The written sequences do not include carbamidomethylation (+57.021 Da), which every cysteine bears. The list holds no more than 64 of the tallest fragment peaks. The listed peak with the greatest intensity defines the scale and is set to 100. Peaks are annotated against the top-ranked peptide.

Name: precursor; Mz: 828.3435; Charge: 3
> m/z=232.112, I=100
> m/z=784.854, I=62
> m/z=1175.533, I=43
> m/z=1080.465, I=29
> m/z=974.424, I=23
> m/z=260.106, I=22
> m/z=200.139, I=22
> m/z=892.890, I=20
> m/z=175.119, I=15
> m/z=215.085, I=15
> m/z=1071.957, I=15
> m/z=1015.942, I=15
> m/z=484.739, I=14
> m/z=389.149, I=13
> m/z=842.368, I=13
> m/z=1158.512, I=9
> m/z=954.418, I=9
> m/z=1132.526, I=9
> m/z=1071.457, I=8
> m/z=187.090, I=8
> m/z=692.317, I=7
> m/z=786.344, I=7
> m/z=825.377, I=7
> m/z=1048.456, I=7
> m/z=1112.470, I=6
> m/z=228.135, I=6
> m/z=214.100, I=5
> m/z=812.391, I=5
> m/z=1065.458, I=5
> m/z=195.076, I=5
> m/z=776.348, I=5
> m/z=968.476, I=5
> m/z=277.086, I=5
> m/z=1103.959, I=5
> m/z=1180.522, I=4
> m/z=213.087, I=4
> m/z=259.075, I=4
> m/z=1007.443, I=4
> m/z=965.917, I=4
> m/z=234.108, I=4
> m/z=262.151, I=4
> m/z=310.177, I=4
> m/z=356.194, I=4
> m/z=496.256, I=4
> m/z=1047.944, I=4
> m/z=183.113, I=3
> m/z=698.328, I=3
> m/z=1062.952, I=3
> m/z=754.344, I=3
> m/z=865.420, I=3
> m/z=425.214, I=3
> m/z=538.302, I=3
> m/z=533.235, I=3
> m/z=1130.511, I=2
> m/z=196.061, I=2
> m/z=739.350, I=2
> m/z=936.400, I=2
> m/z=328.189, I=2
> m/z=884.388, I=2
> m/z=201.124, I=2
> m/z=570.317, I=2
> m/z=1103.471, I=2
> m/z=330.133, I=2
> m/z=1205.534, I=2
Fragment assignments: 232.112 = a2; 784.854 = y12++; 1080.465 = y17-CH4SO++; 974.424 = y15++; 260.106 = b2; 892.890 = y14++; 175.119 = y1; 1015.942 = y16-CH4SO++; 484.739 = y7++; 389.149 = b3; 842.368 = y13++; 692.317 = y10++; 1112.470 = y17++; 776.348 = y12-NH3++; 968.476 = y7; 277.086 = internal EM[Oxidation]; 1103.959 = y17-NH3++; 1180.522 = y9-NH3; 259.075 = internal EM[Oxidation]-H2O; 965.917 = y15-NH3++; 262.151 = y2; 1047.944 = y16++; 698.328 = y5; 425.214 = y3; 538.302 = y4; 884.388 = y14-NH3++
Best hit: CVEM[Oxidation]YTDGQWNDRNCLYSR
ID confidence: 0.99
Molecular formula: C102H151N31O36S3
Calculated monoisotopic mass: 2482.0100 Da
Precursor mass error: -0.5 ppm
Matched intensity: 62%
Cleavages seen: 13 of 18
Observed mass: 2482.009 Da
Residues the ladder does not order: C1-V2, G8-Q9, W10-D12, R13-N14

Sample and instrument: Sample origin: Homo sapiens. The sample: material: lung tissue; clinical group: lung squamous cell carcinoma tumor; method: label-free LC-MS/MS, Q Exactive, basic reversed-phase fractionation; fraction: bRPLC fraction 04. Which fragmentation method? HCD.